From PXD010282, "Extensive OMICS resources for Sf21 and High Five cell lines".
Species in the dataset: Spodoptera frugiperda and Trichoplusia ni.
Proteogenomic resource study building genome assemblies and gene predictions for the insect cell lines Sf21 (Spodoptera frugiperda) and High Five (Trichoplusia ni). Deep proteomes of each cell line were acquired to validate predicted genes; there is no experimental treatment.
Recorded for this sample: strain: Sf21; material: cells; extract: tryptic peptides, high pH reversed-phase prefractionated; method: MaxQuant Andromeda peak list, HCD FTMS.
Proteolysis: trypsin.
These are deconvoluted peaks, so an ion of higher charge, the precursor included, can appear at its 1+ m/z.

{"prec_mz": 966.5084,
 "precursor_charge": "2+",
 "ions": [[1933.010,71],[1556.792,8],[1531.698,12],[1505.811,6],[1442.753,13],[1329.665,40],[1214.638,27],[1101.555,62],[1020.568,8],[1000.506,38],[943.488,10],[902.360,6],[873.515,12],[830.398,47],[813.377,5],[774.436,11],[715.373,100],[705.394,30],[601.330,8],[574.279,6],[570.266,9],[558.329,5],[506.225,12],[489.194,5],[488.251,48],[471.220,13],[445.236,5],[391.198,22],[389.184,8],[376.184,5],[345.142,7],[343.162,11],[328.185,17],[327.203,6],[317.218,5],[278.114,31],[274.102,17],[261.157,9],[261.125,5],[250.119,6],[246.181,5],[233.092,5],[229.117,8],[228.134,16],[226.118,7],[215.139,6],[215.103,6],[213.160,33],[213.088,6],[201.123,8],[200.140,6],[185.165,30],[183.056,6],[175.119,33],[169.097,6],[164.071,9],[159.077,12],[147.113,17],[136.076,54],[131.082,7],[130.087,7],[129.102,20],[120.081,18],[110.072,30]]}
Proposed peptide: VLYNLDITGLN[+0.9840]NLPSER
Confidence: very high, 98%
PTMs: deamidation on N11; Calculated mass: 1931.0000 Da; Precursor mass error: +1.2 ppm; Share of listed intensity explained: 64%; Cleavages seen: 14 of 16; Observed mass: 1931.002 Da; Order not fixed by the main ion series: V1-L2, S15-E16
Explained peaks: 715.373 -> y6; 1101.555 -> y10; 136.076 -> imm Y; 488.251 -> y4; 830.398 -> y7; 1329.665 -> y12; 1000.506 -> y9; 213.160 -> b2; 175.119 -> y1; 278.114 -> internal YN; 185.165 -> a2; 1214.638 -> y11; 391.198 -> y3; 228.134 -> internal NL; 471.220 -> y4-17; 1442.753 -> y13; 506.225 -> internal YNLD; 159.077 -> internal TG; 343.162 -> internal NLD; 943.488 -> y8; 1556.792 -> y14; 229.117 -> internal LD; 601.330 -> y5; 201.123 -> internal LD-28; 131.082 -> internal TG-28; 215.139 -> internal IT; 200.140 -> internal NL-28; 250.119 -> internal YN-28; 813.377 -> y7-17